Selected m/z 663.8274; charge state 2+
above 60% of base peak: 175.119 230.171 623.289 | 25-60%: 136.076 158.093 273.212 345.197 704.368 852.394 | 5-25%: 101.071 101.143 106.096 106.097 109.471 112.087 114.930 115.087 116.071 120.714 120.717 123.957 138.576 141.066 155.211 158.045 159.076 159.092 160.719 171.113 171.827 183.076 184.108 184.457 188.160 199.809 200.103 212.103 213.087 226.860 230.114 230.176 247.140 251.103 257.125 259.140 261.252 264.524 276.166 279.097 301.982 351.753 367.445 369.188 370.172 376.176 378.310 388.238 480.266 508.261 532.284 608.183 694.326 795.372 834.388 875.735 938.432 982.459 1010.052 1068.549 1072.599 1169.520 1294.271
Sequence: [TMT6plex]-DYDATGAQTR
Estimated confidence: firm
Molecular formula: C52[13C]4H88N15[15N]O21; Theoretical neutral mass: 1325.6414 Da; Mass error: -0.9 ppm; Explained intensity: 59%; Bond coverage: 8 of 9; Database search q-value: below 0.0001; Protein match: RuvB-like helicase 2 (rept, Q9V3K3); Protein's organism: Drosophila melanogaster; Neutral mass: 1325.640 Da
Ions assigned:
| m/z | ion |
|---|---|
| 175.12 | y1 +R |
| 276.17 | y2 +T |
| 532.28 | y5 +GAQ |
| 704.37 | y7 +AT |
| 982.46 | y9 +YD |
| 345.20 | b1 +[TMT6plex]-D |
| 508.26 | b2 +Y |
| 623.29 | b3 +D |
| 694.33 | b4 +A |
| 795.37 | b5 +T |
| 852.39 | b6 +G |
| 158.09 | y1-NH3 |
| 259.14 | y2-NH3 |
| 834.39 | b6-H2O |
| 480.27 | a2 |
| 141.07 | int TG-H2O |
| 159.08 | int TG |
| 200.10 | int AQ |
| 212.10 | int QT-H2O |
| 230.11 | int QT |
| 251.10 | int YD-CO |
| 257.13 | int GAQ |
| 279.10 | int YD |
| 101.07 | imm(Q) |
| 112.09 | imm(R-NH3) |
| 136.08 | imm(Y) |
| 230.17 | tag ion |

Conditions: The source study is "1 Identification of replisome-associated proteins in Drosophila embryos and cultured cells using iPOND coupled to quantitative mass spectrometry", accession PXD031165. The sample derives from Drosophila melanogaster. iPOND (isolation of proteins on nascent DNA) coupled to TMT quantitative proteomics was used to identify replication fork-associated proteins in post-MZT Drosophila embryos and cultured S2 cells. EdU pulse-labelled samples were compared with thymidine chase controls across biological replicates multiplexed in one TMT experiment per system. Sample details: material: whole embryos; time: 3-5 h after egg laying (post-MZT); extract: iPOND streptavidin pull-down of EdU-labelled nascent chromatin; multiplexed conditions: EdU pulse and thymidine chase replicates. Digested with trypsin. MS/MS fragmentation: HCD.